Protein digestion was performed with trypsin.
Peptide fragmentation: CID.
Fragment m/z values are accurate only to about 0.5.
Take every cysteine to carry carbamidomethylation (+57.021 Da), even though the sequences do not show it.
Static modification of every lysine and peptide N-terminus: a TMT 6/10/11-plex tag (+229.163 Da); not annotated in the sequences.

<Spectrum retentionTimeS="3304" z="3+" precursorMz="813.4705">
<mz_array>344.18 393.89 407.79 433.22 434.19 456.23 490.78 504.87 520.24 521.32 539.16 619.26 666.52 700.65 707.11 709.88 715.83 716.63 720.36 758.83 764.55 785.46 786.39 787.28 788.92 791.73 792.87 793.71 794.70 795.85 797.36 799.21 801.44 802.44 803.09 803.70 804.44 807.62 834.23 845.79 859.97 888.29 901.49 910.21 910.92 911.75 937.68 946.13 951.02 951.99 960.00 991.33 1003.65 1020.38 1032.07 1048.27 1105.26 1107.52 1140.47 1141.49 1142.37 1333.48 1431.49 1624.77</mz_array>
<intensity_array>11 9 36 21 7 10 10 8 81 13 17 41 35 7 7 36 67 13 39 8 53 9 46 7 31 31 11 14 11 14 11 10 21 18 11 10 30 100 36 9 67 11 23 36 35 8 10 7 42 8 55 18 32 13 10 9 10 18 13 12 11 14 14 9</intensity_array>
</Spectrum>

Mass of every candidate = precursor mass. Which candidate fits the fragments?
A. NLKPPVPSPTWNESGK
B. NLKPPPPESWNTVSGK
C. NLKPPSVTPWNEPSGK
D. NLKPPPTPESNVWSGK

B.

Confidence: 99%
Fragment assignments:
433.22,y(2)
520.24,y(3)
619.26,y(4)
720.36,y(5)
834.23,y(6)
1020.38,y(7)
1107.52,y(8)
1333.48,y(10)
715.83,y(11)(2+)
764.55,y(12)(2+)
1624.77,y(13)
991.33,y(14)(2+)
1048.27,y(15)(2+)
344.18,b(1)
407.79,b(3)(2+)
456.23,b(4)(2+)
504.87,b(5)(2+)
666.52,b(8)(2+)
709.88,b(9)(2+)
803.09,b(10)(2+)
859.97,b(11)(2+)
910.21,b(12)(2+)
960.00,b(13)(2+)
1003.65,b(14)(2+)
1032.07,b(15)(2+)
901.49,b(12)-18(2+)
951.02,b(13)-18(2+)
786.39,a(3)
807.62,parent-18(3+)
434.19,y(2) isotope
521.32,y(3) isotope